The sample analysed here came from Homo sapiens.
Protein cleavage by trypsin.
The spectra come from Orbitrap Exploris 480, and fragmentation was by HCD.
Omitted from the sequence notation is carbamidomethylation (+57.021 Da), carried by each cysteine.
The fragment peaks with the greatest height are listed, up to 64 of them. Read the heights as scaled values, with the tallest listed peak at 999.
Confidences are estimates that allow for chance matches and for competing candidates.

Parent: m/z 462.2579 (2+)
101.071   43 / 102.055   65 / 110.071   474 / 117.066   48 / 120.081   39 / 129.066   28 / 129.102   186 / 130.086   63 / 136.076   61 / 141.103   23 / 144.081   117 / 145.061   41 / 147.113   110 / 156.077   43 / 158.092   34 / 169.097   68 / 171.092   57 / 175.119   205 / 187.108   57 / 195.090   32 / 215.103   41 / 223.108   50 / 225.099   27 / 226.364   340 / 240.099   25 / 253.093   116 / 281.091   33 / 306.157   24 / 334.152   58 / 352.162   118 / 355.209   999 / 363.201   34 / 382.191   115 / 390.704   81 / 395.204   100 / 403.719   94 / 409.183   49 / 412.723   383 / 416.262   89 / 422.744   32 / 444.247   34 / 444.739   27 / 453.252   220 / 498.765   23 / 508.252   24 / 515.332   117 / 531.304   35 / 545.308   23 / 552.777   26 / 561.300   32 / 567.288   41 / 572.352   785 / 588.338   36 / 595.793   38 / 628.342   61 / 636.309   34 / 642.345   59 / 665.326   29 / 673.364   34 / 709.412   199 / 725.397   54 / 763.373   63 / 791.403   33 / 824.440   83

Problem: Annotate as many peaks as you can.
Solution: imm(Q) 101.07, imm(H) 110.07, y1-NH3+ 158.09, y1+ 175.12, a2+ 187.11, internal HG 195.09, b2+ 215.10, internal DH-CO 225.10, internal DH 253.09, b3-H2O+ 334.15, b3+ 352.16, y6++ 355.21, y7-H2O++ 403.72, b4+ 409.18, y7++ 412.72, y3+ 416.26, parent-H2O++ 453.25, b5+ 508.25, y4+ 515.33, y5+ 572.35, b6+ 636.31, y6+ 709.41, y7+ 824.44

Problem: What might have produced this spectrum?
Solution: VDHGVQIR (prob. 99%)